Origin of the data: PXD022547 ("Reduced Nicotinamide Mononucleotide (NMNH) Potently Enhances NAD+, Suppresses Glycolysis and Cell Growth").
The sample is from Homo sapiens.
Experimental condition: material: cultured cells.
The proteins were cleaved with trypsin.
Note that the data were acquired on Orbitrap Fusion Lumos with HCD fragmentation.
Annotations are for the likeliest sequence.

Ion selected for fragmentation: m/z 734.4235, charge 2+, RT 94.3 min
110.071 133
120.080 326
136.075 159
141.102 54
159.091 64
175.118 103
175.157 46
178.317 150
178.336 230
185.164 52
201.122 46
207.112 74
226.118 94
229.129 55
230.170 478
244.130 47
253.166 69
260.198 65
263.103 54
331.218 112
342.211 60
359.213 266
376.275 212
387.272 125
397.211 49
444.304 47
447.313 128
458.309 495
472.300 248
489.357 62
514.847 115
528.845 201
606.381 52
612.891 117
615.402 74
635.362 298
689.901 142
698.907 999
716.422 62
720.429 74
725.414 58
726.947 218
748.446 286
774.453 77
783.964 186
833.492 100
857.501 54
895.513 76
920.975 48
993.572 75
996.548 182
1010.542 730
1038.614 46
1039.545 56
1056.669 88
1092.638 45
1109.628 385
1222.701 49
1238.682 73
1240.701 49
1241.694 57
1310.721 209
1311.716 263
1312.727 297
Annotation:
- y4, 458.309
- y7 +LFD, 833.492
- y8 +Y, 996.548
- b1 +(tmt)-E, 359.213
- b2 +L, 472.300
- b3 +Y, 635.362
- b4 +L, 748.446
- b5 +F, 895.513
- b6 +D, 1010.542
- b8 +VL, 1222.701
- b9++ +R, 689.901
- y2-NH3, 229.129
- y3-NH3, 342.211
- a1, 331.218
- a2, 444.304
- precursor-H2O++, 725.414
- int. FD, 263.103
- immonium F, 120.080
- immonium Y, 136.075
- whole tag, 230.170
Call: (tmt)-ELYLFDVLRA (99%)
Mods: a TMT 6/10/11-plex tag on the N-terminus | Explained intensity: 42% | Bond coverage: 8 of 9 | Protein: Asparagine synthetase [glutamine-hydrolyzing] (ASNS, P08243) | Residues: 396-405 | Observed mass: 1466.832 Da